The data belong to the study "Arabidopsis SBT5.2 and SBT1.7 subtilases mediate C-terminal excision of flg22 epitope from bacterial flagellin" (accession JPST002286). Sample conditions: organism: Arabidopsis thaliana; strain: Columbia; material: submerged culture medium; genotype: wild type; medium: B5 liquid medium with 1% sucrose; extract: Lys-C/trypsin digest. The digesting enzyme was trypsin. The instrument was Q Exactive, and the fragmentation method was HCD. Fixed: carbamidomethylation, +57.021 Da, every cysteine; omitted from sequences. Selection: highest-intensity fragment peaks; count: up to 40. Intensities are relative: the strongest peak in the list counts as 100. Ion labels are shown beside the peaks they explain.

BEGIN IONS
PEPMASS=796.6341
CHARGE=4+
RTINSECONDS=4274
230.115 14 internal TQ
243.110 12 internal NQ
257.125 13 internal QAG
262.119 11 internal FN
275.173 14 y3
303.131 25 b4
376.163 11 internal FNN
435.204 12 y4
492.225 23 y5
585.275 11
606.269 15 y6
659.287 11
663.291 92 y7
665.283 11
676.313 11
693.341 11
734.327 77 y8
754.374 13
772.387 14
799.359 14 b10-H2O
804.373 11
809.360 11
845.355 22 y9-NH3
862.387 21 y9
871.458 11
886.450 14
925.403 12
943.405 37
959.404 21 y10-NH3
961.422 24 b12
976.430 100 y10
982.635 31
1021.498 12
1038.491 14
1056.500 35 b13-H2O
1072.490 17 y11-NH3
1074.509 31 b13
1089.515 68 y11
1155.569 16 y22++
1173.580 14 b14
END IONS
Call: GSGTP[Oxidation]TGGSVGSIVTQGFFNNIINQAGNGCAGK
Estimated probability: 35%
Also possible: something else, probability 65%
Precursor neutral mass: 3182.507 Da